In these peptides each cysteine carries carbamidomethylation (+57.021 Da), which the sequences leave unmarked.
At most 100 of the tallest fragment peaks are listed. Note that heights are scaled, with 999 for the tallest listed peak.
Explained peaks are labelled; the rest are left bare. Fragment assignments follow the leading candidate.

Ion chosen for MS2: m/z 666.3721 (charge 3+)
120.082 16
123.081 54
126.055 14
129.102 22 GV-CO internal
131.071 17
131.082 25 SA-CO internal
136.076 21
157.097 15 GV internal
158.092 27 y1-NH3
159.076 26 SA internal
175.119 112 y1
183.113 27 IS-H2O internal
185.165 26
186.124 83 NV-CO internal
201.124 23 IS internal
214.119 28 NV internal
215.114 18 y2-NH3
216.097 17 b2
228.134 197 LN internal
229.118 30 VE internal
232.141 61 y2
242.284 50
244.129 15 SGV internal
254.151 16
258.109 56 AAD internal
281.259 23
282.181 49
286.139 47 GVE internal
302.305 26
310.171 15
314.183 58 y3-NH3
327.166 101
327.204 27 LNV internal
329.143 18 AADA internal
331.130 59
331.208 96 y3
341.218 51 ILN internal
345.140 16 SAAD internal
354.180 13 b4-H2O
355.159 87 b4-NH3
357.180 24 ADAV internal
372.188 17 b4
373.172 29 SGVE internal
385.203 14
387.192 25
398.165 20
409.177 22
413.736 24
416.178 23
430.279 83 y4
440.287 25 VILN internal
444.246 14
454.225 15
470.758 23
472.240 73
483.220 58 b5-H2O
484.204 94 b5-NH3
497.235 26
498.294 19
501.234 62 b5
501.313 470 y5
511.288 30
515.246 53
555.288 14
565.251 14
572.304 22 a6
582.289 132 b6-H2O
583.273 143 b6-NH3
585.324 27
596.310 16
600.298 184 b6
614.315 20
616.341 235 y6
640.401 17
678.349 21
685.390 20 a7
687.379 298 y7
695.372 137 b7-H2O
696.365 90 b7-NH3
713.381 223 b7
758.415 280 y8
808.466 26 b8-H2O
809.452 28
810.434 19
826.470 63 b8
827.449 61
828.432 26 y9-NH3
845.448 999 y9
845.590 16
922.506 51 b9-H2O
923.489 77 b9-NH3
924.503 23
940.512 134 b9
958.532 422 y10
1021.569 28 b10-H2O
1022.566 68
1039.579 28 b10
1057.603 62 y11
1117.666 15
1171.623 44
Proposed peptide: QSGVEVILNVISAADAVVGR 0.99
PTMs: none
Elemental formula: C86H149N25O29
Monoisotopic mass: 1996.0953 Da
Precursor mass error: -0.4 ppm
Matched intensity: 82%
Bond coverage: 17 of 19
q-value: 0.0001
Species: Mus musculus
Neutral mass: 1996.094 Da
Order not fixed by the main ion series: Q1-S2, G3-V4

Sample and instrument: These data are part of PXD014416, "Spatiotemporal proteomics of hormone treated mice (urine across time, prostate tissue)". Species: Mus musculus. Recorded for this sample: material: prostate; treatment: untreated; time: 8 weeks. The protease used was trypsin. Fragmentation was carried out by HCD, with Q Exactive as the instrument.